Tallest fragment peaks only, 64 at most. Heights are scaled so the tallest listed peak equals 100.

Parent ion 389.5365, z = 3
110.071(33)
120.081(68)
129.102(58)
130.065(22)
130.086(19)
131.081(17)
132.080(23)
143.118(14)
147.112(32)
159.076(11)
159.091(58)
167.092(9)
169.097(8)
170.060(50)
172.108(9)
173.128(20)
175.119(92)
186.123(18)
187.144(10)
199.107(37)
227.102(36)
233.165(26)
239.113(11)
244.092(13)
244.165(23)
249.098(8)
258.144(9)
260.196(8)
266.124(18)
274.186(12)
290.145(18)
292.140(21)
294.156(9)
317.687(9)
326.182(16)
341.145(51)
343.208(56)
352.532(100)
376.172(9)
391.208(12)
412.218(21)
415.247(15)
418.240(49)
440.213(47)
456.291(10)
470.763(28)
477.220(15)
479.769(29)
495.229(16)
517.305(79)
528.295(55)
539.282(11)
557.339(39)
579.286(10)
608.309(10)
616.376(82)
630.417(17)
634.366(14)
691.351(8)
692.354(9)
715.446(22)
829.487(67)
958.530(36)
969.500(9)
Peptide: WSATSPH(+57.02)VPK (40%)
Assigned peaks: {"110.071": "immonium H", "129.102": "y1-H2O", "130.086": "y1-NH3", "147.112": "y1", "159.091": "immonium W", "244.165": "y2", "317.687": "y5^2", "634.366": "y5"}

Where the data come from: Proteins were digested with trypsin. Recorded on Q Exactive HF-X.